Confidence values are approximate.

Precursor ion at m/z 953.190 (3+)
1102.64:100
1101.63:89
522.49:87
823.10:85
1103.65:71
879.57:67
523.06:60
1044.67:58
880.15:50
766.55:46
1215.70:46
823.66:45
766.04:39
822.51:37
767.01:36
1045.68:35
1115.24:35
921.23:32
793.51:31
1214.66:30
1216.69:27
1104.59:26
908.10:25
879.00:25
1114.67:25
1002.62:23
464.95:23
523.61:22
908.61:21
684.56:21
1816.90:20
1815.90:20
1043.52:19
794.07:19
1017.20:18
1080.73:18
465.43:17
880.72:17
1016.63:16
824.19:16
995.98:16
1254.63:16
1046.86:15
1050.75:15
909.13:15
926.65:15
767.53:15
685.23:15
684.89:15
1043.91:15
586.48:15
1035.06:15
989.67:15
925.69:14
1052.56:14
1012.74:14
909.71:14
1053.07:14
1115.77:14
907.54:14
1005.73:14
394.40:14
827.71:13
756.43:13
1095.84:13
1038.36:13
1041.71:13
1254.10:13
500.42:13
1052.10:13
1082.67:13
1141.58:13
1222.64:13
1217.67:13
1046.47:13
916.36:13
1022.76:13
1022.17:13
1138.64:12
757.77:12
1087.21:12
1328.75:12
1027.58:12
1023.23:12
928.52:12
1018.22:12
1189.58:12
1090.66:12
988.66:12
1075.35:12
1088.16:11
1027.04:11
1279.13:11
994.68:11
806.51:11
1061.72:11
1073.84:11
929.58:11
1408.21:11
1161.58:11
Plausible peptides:
1. (tmt)-EK(tmt)PDDPLNYLIGGC(cam)AGGLILGAR (confidence 0.99)
PTMs: a TMT 6/10/11-plex tag on the N-terminus, a TMT 6/10/11-plex tag on K2 and carbamidomethylation on C14
Molecular formula: C121[13C]8H211N31[15N]2O37S
Bonds covered: 9 of 22
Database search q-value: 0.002
Protein match: NADH dehydrogenase [ubiquinone] 1 alpha subcomplex subunit 11 (NDUFA11, Q8HXG6)
Stretches of unproven order: E1-D4, P6-N8, G13-C14, G16-R23
Annotated peaks: 464.95 [b4^2], 522.49 [b5^2], 523.06 [y11^2], 684.56 [b8^2], 756.43 [y8], 766.04 [b9^2], 822.51 [b10^2], 827.71 [y9], 879.00 [b11^2], 907.54 [b12^2], 928.52 [b4], 1043.52 [b5], 1044.67 [y11], 1045.68 [y11+i], 1101.63 [y12], 1214.66 [y13]

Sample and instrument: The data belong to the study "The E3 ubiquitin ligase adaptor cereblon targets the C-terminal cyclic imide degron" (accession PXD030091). The study covers Homo sapiens and Bos taurus. The sample: material: eye lens; extract: tryptic peptides, high-pH reversed-phase fraction; fraction: 4. The sample was digested using trypsin. These are CID spectra acquired on Orbitrap Fusion Lumos. Fragments were measured at unit resolution, so match them within 0.5 m/z.